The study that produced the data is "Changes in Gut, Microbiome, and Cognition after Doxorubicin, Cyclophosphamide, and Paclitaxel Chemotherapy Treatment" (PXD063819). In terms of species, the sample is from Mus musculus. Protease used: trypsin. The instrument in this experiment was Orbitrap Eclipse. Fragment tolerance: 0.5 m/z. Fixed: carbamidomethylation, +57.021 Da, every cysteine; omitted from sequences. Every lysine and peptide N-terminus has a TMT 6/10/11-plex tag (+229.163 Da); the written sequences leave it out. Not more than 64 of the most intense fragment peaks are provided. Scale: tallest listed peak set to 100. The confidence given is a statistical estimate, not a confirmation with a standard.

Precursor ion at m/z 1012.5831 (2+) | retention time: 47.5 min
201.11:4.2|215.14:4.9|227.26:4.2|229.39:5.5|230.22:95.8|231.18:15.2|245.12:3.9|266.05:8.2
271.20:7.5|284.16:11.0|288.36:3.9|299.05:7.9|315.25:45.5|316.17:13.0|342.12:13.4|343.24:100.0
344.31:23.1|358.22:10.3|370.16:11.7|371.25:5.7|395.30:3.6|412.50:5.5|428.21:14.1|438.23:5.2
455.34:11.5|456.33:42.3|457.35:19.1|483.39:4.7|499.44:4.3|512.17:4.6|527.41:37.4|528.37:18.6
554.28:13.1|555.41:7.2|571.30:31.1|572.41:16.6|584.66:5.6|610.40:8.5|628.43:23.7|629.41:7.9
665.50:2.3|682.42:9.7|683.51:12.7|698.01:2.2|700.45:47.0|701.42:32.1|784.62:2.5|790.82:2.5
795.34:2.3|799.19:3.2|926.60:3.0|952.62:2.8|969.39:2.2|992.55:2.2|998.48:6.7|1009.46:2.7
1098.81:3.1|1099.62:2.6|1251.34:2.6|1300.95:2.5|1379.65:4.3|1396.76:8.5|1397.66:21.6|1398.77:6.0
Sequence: LIATPSNALVDEPVSIR 99%
Theoretical neutral mass: 2023.1516 Da
Error: +0.0 ppm
Intensity explained: 49%
Cleavages seen: 7 of 16
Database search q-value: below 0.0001
Observed mass: 2023.152 Da
Assigned peaks:
m/z 271.20: y2-NH3+
m/z 315.25: a1+
m/z 343.24: b1+
m/z 358.22: y3-NH3+
m/z 428.21: a2+
m/z 438.23: b2-H2O+
m/z 456.33: b2+
m/z 499.44: a3+
m/z 527.41: b3+
m/z 554.28: y5-NH3+
m/z 571.30: y5+
m/z 610.40: b4-H2O+
m/z 628.43: b4+
m/z 629.41: b4+ 13C
m/z 682.42: y6-H2O+
m/z 700.45: y6+
m/z 784.62: a6+
m/z 926.60: b7+
m/z 1379.65: y13-NH3+
m/z 1396.76: y13+